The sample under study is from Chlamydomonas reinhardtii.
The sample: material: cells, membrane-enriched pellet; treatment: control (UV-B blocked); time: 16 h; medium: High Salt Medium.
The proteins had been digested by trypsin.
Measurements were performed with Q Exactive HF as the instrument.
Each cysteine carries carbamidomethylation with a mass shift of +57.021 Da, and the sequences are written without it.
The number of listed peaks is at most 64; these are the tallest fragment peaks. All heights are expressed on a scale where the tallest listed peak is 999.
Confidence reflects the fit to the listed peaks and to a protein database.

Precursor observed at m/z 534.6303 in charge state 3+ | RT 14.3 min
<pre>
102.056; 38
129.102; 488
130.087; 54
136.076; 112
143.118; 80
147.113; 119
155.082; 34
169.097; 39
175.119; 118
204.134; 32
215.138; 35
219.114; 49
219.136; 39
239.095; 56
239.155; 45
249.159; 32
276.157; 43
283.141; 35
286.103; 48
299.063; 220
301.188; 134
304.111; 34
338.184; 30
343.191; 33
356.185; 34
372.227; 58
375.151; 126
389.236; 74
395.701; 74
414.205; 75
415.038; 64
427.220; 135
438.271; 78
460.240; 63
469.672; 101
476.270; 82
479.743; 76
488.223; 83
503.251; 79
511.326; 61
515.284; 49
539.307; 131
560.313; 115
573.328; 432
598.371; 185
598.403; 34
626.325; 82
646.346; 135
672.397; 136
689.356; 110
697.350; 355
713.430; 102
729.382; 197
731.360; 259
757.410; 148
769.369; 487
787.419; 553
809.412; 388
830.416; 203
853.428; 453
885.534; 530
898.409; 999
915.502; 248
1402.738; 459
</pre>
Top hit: AKSSEALKDVPSLEK [high, 99%]
Modified residues: none; Molecular formula: C69H120N18O25; Theoretical neutral mass: 1600.8672 Da; Precursor error: +1.2 ppm; Explained intensity: 33%; Bond coverage: 10 of 14; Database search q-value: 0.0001; Order not fixed by the main ion series: A1-K2, S3-E5, A6-L7
Matched peaks:
y1: 147.11
y2: 276.16
y3: 389.24
y4: 476.27
y5: 573.33
y6: 672.40
y7: 787.42
y8: 915.50
y13: 1402.74
b5: 503.25
b10 2+: 515.28
y1-H2O: 129.10
y1-NH3: 130.09
y14-NH3 2+: 757.41
internal-SSEA: 375.15
internal-PSLE: 427.22
E immonium: 102.06